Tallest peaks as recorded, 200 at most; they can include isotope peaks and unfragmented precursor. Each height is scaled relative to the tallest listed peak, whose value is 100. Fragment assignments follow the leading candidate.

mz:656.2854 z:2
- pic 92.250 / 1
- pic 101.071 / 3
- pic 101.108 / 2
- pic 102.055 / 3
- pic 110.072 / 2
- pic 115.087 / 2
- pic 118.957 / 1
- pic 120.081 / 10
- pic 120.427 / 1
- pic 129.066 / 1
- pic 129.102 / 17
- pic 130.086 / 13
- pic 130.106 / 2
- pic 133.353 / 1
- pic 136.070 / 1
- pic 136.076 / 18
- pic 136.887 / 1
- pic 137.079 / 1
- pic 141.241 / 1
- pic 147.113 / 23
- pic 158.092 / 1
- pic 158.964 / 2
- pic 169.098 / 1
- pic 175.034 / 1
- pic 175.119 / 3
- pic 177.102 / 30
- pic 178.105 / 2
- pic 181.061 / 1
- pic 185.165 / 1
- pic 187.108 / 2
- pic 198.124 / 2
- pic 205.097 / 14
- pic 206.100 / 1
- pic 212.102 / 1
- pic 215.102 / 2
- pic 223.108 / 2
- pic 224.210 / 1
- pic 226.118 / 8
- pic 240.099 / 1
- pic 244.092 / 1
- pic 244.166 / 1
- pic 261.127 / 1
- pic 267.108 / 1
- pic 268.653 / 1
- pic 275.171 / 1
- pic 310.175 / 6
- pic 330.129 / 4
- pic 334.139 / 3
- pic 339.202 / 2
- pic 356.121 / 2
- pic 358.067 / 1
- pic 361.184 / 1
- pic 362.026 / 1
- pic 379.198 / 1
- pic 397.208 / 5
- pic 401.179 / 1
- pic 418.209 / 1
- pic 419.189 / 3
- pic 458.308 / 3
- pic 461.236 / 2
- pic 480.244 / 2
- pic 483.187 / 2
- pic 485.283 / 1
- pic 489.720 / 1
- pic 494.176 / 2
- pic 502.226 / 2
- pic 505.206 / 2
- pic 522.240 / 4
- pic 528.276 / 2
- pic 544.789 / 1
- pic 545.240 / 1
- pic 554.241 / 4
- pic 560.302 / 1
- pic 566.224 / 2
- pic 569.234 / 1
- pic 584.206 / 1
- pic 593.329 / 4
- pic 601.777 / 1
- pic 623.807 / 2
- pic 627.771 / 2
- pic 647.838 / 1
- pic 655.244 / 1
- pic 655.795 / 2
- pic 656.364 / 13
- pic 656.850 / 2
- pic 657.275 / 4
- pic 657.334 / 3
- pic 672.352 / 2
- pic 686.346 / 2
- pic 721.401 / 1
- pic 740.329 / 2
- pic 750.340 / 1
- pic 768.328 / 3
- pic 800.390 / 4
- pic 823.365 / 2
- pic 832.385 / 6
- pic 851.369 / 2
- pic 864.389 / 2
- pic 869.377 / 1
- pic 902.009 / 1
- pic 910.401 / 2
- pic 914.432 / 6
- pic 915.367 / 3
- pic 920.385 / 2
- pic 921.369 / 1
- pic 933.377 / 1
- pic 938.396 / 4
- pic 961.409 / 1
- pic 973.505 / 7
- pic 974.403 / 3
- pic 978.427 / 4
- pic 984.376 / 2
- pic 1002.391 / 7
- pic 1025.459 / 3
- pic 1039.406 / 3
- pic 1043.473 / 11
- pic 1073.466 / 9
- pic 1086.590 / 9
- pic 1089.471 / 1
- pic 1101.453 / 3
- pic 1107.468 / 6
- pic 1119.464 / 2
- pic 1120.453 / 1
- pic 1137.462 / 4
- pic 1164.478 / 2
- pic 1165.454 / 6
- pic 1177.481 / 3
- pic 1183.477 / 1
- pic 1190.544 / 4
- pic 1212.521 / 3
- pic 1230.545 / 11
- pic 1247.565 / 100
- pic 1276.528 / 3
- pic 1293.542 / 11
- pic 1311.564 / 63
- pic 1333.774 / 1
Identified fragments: -
ID: no peptide assigned
Measured neutral mass: 1310.556 Da

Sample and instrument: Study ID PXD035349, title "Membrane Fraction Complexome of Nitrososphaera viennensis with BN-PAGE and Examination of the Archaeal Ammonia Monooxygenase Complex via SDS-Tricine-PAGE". Source organism: Nitrososphaera viennensis EN76. Membrane fractions were isolated by ultracentrifugation, solubilised with DDM and separated by 3-12% BN-PAGE or 15% SDS-Tricine-PAGE. Gel bands were reduced, alkylated and digested with trypsin, chymotrypsin or GluC, then desalted on C18 StageTips. Analysis by nanoLC-MS/MS on a Q Exactive HF-X with HCD. Sample conditions: strain: EN76; material: membrane fraction; medium: freshwater medium with ammonium chloride and pyruvate; setting: continuous bioreactor culture; extract: n-dodecyl-beta-D-maltoside solubilised membrane proteins, gel bands. Protease: trypsin. Peaks come from MaxQuant's processed lists, in which most multiply charged fragments are given as 1+.